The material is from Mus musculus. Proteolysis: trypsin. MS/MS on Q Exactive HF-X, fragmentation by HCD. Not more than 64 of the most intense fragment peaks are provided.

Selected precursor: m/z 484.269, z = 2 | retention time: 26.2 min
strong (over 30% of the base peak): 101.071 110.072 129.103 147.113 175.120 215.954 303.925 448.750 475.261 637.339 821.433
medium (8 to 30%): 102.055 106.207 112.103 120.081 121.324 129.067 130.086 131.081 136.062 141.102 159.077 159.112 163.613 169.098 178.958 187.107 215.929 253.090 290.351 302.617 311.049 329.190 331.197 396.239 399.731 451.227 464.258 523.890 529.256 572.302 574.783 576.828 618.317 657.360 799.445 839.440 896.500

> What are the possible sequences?
APARPSGPSK - 0.99

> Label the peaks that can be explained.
{"448.750": "y9^2", "129.103": "y1-H2O", "147.113": "y1", "637.339": "b7", "475.261": "parent-H2O^2", "821.433": "b9", "130.086": "y1-NH3", "799.445": "y8", "141.102": "a2", "572.302": "y6", "396.239": "b4", "331.197": "y3", "896.500": "y9", "169.098": "b2"}

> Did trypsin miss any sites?
There are none.

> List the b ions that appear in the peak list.
b2, b4, b7 and b9.

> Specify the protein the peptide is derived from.
Coatomer subunit delta (Arcn1, Q5XJY5), residues 215 to 224.

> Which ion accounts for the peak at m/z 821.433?
Peak at m/z 821.433, assigned b9: the first 9 residues (APARPSGPS), charge 1+.